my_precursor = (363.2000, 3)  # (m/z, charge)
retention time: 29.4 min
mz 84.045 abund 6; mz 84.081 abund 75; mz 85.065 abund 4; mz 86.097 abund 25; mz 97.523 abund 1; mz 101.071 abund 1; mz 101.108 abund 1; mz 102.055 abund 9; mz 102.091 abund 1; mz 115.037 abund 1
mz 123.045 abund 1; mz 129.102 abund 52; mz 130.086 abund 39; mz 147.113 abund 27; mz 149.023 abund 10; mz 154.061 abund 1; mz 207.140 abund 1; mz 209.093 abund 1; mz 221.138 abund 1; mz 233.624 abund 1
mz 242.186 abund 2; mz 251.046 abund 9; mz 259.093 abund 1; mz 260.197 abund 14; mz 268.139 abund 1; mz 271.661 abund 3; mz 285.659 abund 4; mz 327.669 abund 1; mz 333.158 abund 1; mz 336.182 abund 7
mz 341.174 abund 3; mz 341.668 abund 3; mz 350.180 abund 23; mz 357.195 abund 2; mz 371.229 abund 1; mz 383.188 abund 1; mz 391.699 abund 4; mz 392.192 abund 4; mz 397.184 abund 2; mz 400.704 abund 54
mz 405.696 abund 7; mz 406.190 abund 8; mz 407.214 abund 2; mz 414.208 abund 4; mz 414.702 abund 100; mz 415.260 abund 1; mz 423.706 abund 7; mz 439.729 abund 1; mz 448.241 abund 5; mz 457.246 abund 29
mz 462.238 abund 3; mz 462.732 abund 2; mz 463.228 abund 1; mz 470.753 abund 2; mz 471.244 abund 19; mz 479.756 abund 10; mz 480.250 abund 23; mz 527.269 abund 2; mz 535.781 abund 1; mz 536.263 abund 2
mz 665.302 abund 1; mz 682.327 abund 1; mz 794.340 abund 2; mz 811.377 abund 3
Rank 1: QRREEELK
Confidence: confident, 99%
Alternatives: none
Explained intensity: 68% | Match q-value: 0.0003 | Order taken from the database: Q1-R3
Explained peaks: 414.702 b6^2, 84.081 immonium K-NH3, 129.102 y1-H2O, 130.086 y1-NH3, 147.113 y1, 86.097 immonium L/I, 350.180 b5^2, 471.244 b7^2, 260.197 y2, 102.055 immonium E, 406.190 b6-NH3^2, 405.696 b6-H2O^2, 84.045 immonium E-H2O, 285.659 b4^2, 341.668 b5-NH3^2, 811.377 b6-NH3, 341.174 b5-H2O^2, 462.238 b7-H2O^2, 242.186 y2-H2O, 357.195 prec-H2O^3, 462.732 b7-NH3^2, 101.071 a1, 101.108 immonium K, 268.139 b2-NH3, 371.229 y3-H2O, 682.327 b5-NH3, 221.138 b3^2, 259.093 internal-EE

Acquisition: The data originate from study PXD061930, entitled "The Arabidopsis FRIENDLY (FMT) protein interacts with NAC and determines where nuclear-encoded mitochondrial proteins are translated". The sample under study is from Arabidopsis thaliana. Digestion was done with trypsin. Data acquired on Q Exactive Plus.